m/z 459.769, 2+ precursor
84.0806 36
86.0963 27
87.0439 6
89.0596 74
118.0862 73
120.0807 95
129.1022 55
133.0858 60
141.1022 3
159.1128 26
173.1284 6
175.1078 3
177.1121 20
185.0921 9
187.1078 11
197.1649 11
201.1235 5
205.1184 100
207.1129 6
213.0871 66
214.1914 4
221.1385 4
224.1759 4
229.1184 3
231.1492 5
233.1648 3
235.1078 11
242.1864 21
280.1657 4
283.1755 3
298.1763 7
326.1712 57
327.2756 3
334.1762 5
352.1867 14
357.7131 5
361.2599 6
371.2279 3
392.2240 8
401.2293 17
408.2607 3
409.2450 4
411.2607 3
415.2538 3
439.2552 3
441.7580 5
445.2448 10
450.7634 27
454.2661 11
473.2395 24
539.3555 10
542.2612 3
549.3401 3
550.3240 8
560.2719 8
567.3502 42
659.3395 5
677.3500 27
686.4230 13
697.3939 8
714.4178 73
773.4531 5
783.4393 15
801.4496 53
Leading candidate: KLPDIFSV
Estimated probability: 65%
Lower-ranked matches: KLPDLFSV [30%]
Ion assignments for the leading candidate: 118.0862 y1, 205.1184 y2, 352.1867 y3, 677.3500 y6, 242.1864 b2, 454.2661 b4, 567.3502 b5, 714.4178 b6, 357.7131 b6^2, 801.4496 b7, 401.2293 b7^2, 187.1078 y2-H2O, 334.1762 y3-H2O, 659.3395 y6-H2O, 224.1759 b2-H2O, 549.3401 b5-H2O, 550.3240 b5-NH3, 697.3939 b6-NH3, 783.4393 b7-H2O, 392.2240 b7-H2O^2, 214.1914 a2, 539.3555 a5, 686.4230 a6, 773.4531 a7, 450.7634 prec-H2O^2, 185.0921 internal-PD-CO, 201.1235 internal-DI-CO, 207.1129 internal-FS-CO, 213.0871 internal-PD, 229.1184 internal-DI, 235.1078 internal-FS, 326.1712 internal-LPD, 439.2552 internal-LPDI, 473.2395 internal-PDIF, 560.2719 internal-PDIFS, 84.0806 imm(K-NH3), 86.0963 imm(L/I), 120.0807 imm(F)

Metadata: Origin (species): Homo sapiens. HLA-I complexes from SK-N-MC/HLA-A*02:01 cells were immunoprecipitated (bb7.2 then w6/32) and acid-eluted. Peptides were fractionated on monolithic C18 RP-HPLC into pools, then analysed label-free on an Orbitrap Fusion. Recorded for this sample: run type: fraction series; strain: SK-N-MC expressing HLA-A*02:01; material: cells; health: Ewing sarcoma; treatment: interferon gamma; dose: 100 IU/mL; time: 24 h; extract: HLA class I peptides (bb7.2 immunoprecipitation); fraction: 2. Was there a digestion step? No, the peptides were measured without protease treatment. Instrument = Orbitrap Fusion; fragmentation = HCD.